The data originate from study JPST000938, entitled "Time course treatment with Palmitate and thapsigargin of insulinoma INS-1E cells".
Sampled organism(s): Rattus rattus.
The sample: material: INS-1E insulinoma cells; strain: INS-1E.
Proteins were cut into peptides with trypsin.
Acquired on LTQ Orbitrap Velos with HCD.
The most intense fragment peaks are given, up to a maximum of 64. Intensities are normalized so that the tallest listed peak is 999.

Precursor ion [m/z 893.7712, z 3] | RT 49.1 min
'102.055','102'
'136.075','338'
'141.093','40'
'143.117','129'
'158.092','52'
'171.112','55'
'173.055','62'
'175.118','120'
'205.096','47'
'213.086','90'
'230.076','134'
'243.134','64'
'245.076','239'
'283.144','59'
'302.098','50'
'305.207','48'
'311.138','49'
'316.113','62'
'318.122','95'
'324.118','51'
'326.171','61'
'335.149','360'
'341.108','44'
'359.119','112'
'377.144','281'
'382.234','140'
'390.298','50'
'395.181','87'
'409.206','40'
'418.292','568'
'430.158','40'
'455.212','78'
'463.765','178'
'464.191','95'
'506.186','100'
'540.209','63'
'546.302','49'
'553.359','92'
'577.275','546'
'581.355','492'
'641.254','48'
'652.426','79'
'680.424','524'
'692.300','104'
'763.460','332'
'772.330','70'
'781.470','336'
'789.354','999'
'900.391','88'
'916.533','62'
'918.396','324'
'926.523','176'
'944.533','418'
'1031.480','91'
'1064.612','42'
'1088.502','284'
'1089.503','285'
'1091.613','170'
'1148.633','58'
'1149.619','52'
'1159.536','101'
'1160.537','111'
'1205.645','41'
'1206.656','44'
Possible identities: {"(+304.21)-LYVTYFGGDEAAGLEPDLEC(+57.02)R": "99%"}
Monoisotopic mass: 2678.2841 Da
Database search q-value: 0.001
Source protein: Alanine--tRNA ligase, cytoplasmic (Aars1, P50475)
Location: 133-153
Measured neutral mass: 2678.292 Da
Residues whose order the peaks leave open: D9-A11
Fragment ions: 102.055: immonium E; 136.075: immonium Y; 143.117: internal GL-CO; 158.092: y1-NH3; 171.112: internal GL; 173.055: internal GD; 175.118: y1; 205.096: internal FG; 213.086: internal PD; 230.076: internal GGD; 243.134: internal LE; 245.076: internal DE; 283.144: internal YF-CO; 302.098: internal GDE; 305.207: whole tag; 311.138: internal YF; 316.113: internal DEA; 318.122: y2-NH3; 326.171: internal PDL; 335.149: y2; 359.119: internal GGDE; 377.144: internal FGGD; 390.298: a1; 395.181: y6++; 418.292: b1; 455.212: internal LEPD; 464.191: y3; 553.359: a2; 577.275: y4; 581.355: b2; 652.426: a3; 680.424: b3; 692.300: y5; 763.460: b4-H2O; 772.330: y6-NH3; 781.470: b4; 789.354: y6; 900.391: y7-H2O; 916.533: a5; 918.396: y7; 926.523: b5-H2O; 944.533: b5; 1031.480: y8; 1088.502: y9; 1089.503: y9 M+1; 1091.613: b6; 1148.633: b7; 1149.619: b7 M+1; 1159.536: y10; 1160.537: y10 M+1; 1205.645: b8; 1206.656: b8 M+1